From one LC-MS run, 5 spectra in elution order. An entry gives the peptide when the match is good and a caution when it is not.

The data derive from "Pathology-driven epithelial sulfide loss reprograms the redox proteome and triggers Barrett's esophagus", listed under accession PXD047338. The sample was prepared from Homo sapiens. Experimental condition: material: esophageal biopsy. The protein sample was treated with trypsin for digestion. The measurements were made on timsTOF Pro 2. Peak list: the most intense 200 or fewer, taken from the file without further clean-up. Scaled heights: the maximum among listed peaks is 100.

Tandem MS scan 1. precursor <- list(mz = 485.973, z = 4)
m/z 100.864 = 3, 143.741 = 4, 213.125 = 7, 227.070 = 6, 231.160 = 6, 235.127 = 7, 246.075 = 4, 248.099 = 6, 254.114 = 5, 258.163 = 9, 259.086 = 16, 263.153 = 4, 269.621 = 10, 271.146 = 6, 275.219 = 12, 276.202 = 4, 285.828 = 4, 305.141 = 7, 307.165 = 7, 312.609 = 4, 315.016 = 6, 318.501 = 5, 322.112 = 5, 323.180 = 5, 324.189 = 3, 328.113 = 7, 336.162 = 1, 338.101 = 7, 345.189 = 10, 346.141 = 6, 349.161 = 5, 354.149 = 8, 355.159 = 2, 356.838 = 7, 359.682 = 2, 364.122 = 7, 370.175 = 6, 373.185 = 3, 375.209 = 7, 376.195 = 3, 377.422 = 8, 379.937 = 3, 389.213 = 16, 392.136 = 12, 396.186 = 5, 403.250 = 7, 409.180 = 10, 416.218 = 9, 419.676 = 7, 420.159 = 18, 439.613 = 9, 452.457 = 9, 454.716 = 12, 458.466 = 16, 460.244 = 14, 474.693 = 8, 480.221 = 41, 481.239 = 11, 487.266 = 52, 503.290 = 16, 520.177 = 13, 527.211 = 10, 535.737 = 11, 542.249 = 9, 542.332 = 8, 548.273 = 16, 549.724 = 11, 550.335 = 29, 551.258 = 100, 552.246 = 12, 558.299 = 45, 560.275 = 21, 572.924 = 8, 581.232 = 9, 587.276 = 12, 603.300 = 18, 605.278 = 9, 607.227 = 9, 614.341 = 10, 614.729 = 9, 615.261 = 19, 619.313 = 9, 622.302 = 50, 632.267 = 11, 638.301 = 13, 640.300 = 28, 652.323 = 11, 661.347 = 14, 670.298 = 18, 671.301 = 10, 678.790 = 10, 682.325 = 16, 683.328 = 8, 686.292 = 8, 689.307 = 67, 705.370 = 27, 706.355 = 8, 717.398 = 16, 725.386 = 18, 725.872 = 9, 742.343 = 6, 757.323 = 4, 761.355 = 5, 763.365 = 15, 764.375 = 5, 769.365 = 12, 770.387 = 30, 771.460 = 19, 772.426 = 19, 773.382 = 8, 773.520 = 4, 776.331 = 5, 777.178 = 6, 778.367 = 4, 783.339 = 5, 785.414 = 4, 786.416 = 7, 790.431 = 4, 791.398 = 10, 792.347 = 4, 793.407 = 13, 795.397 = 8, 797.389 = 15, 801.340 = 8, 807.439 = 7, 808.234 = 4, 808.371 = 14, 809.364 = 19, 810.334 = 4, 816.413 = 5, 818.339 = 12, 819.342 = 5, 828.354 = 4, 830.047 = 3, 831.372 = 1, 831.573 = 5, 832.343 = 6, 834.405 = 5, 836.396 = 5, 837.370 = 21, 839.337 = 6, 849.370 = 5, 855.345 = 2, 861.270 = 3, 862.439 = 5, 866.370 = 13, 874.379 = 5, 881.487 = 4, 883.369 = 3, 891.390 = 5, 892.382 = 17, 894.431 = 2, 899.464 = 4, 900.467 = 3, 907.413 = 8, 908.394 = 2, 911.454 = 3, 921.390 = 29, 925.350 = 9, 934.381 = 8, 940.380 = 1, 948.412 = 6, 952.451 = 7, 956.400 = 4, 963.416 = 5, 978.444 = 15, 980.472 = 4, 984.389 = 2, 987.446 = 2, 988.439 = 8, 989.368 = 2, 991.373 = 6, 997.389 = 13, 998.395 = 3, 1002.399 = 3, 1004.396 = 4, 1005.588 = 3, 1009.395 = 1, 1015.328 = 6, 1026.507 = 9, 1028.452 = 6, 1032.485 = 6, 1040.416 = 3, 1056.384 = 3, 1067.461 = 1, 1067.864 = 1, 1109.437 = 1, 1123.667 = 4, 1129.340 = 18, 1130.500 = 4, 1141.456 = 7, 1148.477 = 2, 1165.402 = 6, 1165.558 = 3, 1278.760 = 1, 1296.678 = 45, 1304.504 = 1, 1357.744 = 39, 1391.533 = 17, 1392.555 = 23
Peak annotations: nothing assigned
Putative IDs: no peptide assigned
Measured neutral mass: 1939.863 Da
Part of the spectrum fits: TKNSEEFAAAM[+15.9949]SR (3+, m/z 486.56): y4 (480.221) | y5 (551.258) | y6 (622.302) | b6 (689.307) | y7 (769.365) | b8 (907.413)

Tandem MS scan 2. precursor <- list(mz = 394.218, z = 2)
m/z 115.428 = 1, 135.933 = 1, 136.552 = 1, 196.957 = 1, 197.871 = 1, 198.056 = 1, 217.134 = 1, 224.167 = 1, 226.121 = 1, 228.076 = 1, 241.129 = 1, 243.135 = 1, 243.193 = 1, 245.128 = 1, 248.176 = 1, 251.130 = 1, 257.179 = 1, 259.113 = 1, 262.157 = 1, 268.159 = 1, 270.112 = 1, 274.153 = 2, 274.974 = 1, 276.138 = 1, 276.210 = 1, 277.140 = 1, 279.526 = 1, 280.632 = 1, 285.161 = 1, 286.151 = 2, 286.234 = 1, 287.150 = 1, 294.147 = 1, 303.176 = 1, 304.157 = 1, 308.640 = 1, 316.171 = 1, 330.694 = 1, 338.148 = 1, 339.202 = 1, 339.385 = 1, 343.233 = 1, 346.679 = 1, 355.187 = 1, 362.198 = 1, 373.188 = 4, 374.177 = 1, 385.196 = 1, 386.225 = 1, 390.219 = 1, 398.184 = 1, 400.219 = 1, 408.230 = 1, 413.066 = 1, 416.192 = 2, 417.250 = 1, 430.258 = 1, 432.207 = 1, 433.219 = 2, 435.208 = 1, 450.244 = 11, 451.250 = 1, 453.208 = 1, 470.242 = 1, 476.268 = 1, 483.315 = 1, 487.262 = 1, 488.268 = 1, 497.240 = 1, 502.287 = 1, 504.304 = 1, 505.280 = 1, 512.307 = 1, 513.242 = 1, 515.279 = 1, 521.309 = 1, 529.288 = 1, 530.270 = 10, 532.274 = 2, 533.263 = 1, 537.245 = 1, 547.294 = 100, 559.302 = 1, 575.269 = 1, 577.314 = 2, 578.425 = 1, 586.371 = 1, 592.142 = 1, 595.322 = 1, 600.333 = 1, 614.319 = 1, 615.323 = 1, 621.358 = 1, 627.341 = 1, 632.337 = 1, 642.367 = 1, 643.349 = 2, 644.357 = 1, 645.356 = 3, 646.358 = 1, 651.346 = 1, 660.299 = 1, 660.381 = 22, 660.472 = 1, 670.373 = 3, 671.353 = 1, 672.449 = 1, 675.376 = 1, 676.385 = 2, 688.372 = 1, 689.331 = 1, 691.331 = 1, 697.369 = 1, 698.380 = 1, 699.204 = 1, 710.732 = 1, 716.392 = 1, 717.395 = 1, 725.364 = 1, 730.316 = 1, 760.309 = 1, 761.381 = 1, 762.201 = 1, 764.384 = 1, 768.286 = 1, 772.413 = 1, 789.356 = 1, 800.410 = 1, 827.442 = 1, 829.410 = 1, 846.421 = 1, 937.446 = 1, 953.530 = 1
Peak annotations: y2-H2O (286.151) | y2 (304.157) | y3-NH3 (400.219) | y3 (417.250) | y4 (532.274) | y5-H2O (627.341) | y5 (645.356) | y5 isotope (646.358) | y6-H2O (698.380) | y6 (716.392) | y6 isotope (717.395)
Putative IDs:
#1 AALDLER | medium
Measured neutral mass: 786.421 Da

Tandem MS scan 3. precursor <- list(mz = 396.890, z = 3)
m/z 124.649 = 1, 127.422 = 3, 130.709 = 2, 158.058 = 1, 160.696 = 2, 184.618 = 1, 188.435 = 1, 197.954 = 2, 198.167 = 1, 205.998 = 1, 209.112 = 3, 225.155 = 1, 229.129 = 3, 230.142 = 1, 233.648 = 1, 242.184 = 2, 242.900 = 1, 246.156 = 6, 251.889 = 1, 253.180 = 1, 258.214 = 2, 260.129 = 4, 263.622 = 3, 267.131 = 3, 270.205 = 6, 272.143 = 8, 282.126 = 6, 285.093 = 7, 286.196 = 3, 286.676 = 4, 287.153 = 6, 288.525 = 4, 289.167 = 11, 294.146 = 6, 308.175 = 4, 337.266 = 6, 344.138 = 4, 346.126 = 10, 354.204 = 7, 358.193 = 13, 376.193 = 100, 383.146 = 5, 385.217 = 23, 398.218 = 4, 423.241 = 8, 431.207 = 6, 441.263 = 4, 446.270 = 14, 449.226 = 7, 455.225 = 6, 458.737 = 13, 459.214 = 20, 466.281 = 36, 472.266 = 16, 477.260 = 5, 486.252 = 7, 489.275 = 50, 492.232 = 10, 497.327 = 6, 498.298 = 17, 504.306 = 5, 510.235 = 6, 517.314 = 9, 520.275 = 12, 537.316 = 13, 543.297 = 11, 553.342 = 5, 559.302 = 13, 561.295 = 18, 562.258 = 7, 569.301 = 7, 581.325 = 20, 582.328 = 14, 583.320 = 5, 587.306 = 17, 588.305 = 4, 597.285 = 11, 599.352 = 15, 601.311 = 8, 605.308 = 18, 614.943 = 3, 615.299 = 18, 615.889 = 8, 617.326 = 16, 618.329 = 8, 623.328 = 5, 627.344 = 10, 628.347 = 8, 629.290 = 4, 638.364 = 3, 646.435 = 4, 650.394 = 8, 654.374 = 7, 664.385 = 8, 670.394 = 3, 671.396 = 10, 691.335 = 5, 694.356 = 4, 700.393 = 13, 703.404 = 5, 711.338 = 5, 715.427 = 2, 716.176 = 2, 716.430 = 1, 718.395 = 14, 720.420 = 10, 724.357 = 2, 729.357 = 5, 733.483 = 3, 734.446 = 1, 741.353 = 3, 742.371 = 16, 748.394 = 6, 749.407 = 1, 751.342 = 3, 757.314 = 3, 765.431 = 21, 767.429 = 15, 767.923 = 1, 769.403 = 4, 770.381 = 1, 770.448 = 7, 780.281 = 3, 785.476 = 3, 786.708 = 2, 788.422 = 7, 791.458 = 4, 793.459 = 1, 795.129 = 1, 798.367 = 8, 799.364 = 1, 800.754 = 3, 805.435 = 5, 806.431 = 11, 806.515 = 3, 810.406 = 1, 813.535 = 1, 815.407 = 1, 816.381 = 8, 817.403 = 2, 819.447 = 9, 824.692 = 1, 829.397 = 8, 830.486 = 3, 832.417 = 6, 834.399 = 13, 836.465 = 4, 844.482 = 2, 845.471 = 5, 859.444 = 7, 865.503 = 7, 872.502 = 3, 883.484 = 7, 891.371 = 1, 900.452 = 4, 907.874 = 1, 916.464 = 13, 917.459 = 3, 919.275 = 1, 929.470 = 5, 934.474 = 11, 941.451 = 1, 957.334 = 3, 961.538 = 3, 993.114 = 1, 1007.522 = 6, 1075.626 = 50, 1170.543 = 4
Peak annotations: b2 (242.184) | y3 (289.167) | b3-H2O (337.266) | internal SEE (346.126) | y4 (376.193) | internal LSEE (459.214) | y5 (489.275) | b5-H2O (553.342) | b6 (700.393) | y7-H2O (729.357) | y8-H2O (816.381) | y8 (834.399) | b8-NH3 (883.484) | y9-H2O (929.470)
Putative IDs:
#1 LKLSEELSGGR | very low
Measured neutral mass: 1187.648 Da
Likely also present: ESHRLPVDIAYKR (4+, m/z 396.72): y3 (466.281) | y4 (537.316) | b5 (623.328) | y6 (765.431) | b7 (819.447) | b8 (934.474)

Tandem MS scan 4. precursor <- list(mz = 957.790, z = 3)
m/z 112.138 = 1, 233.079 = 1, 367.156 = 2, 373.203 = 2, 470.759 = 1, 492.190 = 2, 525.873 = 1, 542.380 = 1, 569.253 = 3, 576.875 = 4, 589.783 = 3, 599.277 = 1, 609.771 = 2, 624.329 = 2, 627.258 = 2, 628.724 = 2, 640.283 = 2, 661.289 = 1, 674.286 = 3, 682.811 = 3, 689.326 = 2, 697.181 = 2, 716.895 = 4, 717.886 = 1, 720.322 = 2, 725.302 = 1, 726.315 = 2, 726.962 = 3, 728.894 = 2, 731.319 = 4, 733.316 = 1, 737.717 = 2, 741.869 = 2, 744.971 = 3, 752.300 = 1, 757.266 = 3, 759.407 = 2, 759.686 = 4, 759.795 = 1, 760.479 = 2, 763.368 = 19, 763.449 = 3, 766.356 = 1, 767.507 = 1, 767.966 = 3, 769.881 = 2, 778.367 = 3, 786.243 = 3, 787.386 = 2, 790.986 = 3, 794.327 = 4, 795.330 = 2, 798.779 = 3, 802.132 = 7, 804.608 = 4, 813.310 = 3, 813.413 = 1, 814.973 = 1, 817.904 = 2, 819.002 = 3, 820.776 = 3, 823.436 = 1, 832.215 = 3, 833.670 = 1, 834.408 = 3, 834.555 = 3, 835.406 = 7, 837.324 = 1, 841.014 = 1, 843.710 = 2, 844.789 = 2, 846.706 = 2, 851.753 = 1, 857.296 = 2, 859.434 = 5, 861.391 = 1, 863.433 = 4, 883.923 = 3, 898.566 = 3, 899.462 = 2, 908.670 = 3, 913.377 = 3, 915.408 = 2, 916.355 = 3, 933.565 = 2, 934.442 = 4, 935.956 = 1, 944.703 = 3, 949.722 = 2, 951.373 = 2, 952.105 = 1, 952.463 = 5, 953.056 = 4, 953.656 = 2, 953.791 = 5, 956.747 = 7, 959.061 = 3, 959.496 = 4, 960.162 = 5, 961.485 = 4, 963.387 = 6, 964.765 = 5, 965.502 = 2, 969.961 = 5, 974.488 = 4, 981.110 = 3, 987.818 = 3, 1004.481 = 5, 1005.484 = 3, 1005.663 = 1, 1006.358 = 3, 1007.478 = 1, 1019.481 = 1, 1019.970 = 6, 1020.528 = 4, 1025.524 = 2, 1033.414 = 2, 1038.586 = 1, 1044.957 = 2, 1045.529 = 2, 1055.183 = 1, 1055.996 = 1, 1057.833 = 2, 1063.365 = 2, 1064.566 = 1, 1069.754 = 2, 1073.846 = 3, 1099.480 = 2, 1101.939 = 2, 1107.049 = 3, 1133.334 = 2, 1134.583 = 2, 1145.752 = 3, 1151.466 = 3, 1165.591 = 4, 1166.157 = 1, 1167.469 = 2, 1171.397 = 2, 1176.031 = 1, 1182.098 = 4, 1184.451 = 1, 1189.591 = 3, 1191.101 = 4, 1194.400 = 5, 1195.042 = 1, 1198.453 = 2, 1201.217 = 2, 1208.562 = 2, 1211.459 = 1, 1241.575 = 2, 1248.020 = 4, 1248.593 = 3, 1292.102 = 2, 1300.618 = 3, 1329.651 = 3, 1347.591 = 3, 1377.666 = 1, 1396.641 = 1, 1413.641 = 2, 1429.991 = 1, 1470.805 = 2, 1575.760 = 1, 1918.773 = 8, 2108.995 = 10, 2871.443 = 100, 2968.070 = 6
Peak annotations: nothing assigned
Putative IDs: unknown
Measured neutral mass: 2870.348 Da

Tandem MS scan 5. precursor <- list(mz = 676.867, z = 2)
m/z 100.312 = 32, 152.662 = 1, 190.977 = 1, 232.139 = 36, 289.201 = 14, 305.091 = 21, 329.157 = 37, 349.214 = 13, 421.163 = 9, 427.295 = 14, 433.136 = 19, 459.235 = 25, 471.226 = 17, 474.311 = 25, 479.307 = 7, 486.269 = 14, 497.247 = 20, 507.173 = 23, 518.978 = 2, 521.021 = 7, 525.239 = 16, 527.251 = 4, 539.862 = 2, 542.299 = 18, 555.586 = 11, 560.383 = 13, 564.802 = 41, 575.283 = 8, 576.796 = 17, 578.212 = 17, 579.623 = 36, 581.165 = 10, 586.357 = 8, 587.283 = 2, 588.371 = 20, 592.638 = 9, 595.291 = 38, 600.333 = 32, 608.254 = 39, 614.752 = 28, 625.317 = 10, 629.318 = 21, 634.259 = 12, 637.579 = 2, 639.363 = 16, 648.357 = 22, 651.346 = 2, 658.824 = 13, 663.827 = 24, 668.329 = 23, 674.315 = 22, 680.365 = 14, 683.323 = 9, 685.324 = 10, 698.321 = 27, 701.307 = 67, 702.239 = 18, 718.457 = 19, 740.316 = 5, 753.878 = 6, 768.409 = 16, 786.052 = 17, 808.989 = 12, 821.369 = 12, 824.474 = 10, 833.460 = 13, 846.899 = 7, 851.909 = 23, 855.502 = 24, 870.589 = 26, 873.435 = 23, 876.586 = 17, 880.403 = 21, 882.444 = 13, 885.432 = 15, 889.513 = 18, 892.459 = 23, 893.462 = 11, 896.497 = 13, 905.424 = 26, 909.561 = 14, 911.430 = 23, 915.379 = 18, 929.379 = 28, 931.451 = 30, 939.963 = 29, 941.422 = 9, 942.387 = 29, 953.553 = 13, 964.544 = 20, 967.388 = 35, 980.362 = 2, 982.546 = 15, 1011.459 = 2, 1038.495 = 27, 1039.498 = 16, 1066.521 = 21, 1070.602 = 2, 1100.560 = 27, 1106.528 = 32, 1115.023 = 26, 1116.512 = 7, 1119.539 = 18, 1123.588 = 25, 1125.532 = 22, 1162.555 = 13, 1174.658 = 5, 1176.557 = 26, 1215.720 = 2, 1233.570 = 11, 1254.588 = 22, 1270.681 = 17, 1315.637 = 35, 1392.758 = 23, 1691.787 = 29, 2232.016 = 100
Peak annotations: nothing assigned
Putative IDs: unassigned
Measured neutral mass: 1351.719 Da